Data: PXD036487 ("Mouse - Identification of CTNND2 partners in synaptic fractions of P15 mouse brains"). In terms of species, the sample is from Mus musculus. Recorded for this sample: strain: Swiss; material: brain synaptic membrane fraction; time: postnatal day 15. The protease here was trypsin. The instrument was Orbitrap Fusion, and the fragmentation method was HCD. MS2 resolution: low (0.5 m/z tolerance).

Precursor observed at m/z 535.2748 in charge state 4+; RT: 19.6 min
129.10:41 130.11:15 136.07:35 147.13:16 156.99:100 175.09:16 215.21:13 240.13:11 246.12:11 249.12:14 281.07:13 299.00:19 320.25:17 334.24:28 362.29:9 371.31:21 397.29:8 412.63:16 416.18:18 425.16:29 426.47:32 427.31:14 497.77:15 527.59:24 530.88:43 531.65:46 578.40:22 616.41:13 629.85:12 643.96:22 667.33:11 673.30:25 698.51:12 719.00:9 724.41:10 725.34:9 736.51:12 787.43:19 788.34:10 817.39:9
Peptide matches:
#1 MRHLEGQLEEKNQELQR, probability 0.99
Modified residues: none; Formula: C88H148N30O30S; Calculated monoisotopic mass: 2137.0698 Da; Error: +0.1 ppm; Matched intensity: 49%; Protein match: Liprin-alpha-2 (Ppfia2, Q8BSS9); Location: 434-450; Organism: Mus musculus
Ion assignments: 156.99 = y1-H2O, 175.09 = y1, 334.24 = b5 2+, 416.18 = y3, 425.16 = b3, 426.47 = b7 2+, 530.88 = p-H2O 4+, 578.40 = y9-H2O 2+, 643.96 = y10 2+, 667.33 = b5, 673.30 = y5, 724.41 = b6 or b12-H2O 2+, 736.51 = y12 2+, 787.43 = y6, 788.34 = y6 isotope